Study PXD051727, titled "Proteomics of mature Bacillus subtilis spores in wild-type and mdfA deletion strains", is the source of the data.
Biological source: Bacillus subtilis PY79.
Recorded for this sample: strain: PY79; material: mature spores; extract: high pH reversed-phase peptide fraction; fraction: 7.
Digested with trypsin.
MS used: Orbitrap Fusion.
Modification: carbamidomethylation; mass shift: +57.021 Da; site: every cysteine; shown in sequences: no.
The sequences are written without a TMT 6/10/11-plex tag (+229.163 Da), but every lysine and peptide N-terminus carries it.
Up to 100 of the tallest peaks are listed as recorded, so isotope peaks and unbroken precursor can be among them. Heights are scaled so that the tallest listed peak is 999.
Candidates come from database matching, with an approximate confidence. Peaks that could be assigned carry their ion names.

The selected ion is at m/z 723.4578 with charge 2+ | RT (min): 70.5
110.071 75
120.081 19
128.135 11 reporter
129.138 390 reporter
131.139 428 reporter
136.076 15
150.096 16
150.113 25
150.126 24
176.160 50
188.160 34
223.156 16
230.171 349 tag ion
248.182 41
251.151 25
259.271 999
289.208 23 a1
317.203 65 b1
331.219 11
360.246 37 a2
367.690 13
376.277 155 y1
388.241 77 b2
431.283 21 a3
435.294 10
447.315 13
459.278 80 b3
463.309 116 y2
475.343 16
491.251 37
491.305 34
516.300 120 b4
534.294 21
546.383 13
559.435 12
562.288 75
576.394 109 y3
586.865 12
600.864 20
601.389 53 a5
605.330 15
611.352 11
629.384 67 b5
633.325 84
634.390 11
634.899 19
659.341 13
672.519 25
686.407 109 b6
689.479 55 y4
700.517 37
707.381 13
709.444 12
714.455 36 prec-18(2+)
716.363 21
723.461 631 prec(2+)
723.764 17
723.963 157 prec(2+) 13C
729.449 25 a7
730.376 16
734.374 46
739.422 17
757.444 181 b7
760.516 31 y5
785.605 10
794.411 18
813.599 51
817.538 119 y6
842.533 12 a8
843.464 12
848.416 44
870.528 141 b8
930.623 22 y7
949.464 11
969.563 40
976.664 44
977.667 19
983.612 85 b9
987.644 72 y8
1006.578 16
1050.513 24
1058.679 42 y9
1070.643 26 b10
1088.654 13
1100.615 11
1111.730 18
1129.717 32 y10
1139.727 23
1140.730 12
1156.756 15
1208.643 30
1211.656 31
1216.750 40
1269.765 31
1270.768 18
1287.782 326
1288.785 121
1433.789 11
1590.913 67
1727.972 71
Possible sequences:
1. SAAGLGAILSK 99%
Modifications: only the fixed ones
Precursor error: -0.6 ppm
Share of listed intensity explained: 55%
Protein match: 4-hydroxy-3-methylbut-2-en-1-yl diphosphate synthase (flavodoxin) (ispG, P54482)
Species: Bacillus subtilis
Order not fixed by the main ion series: none
Probably mixed in: TCAATNTTLHLIRPLGFSTDDK, charge 4, m/z 723.39; its peaks: b2 491.251, y2 491.305, b3 562.288, b4 633.325, y4 707.381, b5 734.374, y5 794.411, b6 848.416, b7 949.464, b8 1050.513, y9 1208.643, y12 1590.913, y13 1727.972